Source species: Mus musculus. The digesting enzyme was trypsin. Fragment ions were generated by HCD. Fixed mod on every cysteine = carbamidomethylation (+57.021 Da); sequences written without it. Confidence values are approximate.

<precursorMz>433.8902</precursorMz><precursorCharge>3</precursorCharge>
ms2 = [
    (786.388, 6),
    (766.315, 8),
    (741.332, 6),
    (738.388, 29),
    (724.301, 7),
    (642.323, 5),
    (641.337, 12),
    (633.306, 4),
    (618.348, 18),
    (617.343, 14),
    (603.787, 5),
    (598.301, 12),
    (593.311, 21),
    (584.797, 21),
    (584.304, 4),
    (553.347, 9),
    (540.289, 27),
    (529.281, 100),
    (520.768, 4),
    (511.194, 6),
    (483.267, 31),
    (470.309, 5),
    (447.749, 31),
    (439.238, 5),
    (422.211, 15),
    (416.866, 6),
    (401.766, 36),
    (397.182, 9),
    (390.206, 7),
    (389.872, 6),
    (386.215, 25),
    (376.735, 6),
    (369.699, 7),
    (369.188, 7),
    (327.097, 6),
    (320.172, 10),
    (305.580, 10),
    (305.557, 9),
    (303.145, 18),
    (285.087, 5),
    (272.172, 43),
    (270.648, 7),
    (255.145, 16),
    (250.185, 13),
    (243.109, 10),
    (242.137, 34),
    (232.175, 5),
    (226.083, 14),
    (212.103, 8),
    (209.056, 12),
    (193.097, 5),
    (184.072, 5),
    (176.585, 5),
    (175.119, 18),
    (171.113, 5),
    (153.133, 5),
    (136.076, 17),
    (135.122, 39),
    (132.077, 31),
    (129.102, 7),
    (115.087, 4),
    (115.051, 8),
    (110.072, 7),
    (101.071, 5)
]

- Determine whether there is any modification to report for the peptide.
  No reportable modification.

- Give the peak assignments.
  {"imm Q": 101.071, "imm Y": 136.076, "y1": 175.119, "int(PN)": 212.103, "b2-NH3": 226.083, "y4(2+)": 242.137, "b2": 243.109, "y2-NH3": 255.145, "y5(2+)": 270.648, "y2": 272.172, "int(YR)": 320.172, "y3-NH3": 369.188, "y7(2+)": 369.699, "y3": 386.215, "y8-NH3(2+)": 439.238, "y8(2+)": 447.749, "y4": 483.267, "y9-NH3(2+)": 520.768, "y9(2+)": 529.281, "y5": 540.289, "y10-H2O(2+)": 584.304, "y10-NH3(2+)": 584.797, "y10(2+)": 593.311, "y6": 641.337, "y7": 738.388}

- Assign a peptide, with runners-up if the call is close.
  NQYRPTGPNPR
Confidence: 99%

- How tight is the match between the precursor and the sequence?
  Calc. m/z 433.8899, error +0.6 ppm.